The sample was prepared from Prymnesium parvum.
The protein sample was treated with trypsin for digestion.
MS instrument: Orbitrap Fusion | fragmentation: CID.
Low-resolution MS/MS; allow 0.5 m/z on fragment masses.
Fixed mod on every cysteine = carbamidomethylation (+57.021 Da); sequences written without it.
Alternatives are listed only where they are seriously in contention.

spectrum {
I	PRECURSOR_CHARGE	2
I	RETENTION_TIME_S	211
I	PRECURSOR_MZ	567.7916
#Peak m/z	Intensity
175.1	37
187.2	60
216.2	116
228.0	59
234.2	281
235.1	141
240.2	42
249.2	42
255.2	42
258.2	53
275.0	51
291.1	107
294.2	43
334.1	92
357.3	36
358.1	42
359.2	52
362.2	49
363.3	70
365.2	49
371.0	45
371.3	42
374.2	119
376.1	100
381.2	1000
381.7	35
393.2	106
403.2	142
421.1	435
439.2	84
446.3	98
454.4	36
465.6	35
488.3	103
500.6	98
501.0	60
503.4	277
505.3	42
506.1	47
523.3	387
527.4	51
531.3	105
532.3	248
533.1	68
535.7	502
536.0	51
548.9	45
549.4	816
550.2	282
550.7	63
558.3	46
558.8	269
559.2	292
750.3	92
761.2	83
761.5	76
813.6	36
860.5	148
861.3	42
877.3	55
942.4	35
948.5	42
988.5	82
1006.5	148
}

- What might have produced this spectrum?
  KEM[Oxidation]QVEVQK
Confidence: 99%
Also possible: nothing close

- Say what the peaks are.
  275.0 y2; 374.2 y3; 503.4 y4; 877.3 y7; 439.2 y7^2+; 1006.5 y8; 761.2 b6; 381.2 b6^2+; 860.5 b7; 988.5 b8; 240.2 b2-18; 505.3 a4; 558.8 precursor-18^2+; 861.3 b7 13C

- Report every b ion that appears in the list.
  b6, b7 and b8.